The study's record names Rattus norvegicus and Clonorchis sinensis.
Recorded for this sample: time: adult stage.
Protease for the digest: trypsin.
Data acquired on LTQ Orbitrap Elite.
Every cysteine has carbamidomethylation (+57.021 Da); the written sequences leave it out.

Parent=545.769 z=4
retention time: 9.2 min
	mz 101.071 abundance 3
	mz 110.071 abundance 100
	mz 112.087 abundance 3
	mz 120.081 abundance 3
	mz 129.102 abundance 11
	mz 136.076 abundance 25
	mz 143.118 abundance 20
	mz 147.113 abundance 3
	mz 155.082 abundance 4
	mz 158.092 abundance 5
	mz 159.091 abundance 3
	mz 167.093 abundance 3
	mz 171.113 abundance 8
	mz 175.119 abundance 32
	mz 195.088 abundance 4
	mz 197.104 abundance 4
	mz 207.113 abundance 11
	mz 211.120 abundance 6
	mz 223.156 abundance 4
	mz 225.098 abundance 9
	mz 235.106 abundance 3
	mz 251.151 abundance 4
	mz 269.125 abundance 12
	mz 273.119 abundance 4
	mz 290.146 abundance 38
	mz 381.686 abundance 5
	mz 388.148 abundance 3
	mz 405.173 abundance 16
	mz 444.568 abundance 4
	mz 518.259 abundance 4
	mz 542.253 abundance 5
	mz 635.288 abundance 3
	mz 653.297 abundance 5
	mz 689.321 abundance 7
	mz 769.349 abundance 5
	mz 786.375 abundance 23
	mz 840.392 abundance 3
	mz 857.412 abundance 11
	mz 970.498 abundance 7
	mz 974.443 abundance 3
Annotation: 175.119 = y1 +R | 290.146 = y2 +D | 405.173 = y3 +D | 518.259 = y4 +I | 689.321 = y6 +GN | 786.375 = y7 +P | 857.412 = y8 +A | 970.498 = y9 +L | 171.113 = b2 +VA | 158.092 = y1-NH3 | 273.119 = y2-NH3 | 388.148 = y3-NH3 | 769.349 = y7-NH3 | 840.392 = y8-NH3 | 143.118 = a2 | 155.082 = int. PG | 167.093 = int. HG-CO | 195.088 = int. HG | 197.104 = int. SH-CO | 207.113 = int. AY-CO | 223.156 = int. HL-CO | 225.098 = int. SH | 235.106 = int. AY | 251.151 = int. HL | 269.125 = int. PGN | 101.071 = Q immonium | 110.071 = H immonium | 112.087 = R-NH3 immonium | 136.076 = Y immonium
Peptide matches: {"VAYSHGQTQTHLAPGNIDDR": "90%"}
Modifications: none
Calculated mass: 2179.0406 Da
Backbone bonds with an ion: 9 of 19